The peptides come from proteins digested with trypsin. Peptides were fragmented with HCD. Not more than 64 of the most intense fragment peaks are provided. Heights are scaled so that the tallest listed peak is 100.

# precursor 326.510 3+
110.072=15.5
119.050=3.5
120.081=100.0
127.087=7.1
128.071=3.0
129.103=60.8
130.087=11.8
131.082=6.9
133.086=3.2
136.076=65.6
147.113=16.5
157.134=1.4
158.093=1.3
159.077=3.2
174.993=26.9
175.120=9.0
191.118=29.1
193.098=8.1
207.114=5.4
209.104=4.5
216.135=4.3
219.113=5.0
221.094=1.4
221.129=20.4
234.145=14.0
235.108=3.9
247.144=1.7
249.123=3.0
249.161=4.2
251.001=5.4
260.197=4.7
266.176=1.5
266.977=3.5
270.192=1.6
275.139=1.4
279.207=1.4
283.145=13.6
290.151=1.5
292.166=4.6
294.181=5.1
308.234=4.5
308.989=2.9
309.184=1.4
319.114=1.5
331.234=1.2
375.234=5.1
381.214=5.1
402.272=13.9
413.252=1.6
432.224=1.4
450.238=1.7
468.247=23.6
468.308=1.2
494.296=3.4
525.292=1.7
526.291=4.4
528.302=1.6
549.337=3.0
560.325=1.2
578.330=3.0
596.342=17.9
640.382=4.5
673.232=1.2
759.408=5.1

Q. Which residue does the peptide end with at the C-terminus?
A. Lysine, K.

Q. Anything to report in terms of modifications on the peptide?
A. No, nothing to report.

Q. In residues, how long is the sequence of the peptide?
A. Residue count: 8.

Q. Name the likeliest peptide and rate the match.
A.
1. AFYKSFSK, very high, 99%

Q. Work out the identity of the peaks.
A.
147.113 → y_1
234.145 → y_2
381.214 → y_3
468.247 → y_4
596.342 → y_5
759.408 → y_6
219.113 → b_2
129.103 → y_1-H2O
130.087 → y_1-NH3
216.135 → y_2-H2O
450.238 → y_4-H2O
578.330 → y_5-H2O
290.151 → b_5-H2O++
191.118 → a_2
207.114 → int. SF-CO
235.108 → int. SF
292.166 → int. YK
120.081 → immonium F
136.076 → immonium Y

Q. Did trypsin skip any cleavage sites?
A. Yes; the enzyme missed 1, after K4.

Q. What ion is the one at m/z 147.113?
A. mz=147.113; ion=y_1; description=the last residue (K), charge 1+

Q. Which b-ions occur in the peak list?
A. b2.

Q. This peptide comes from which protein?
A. Endoplasmin (HSP90B1, P14625), residues 357 to 364.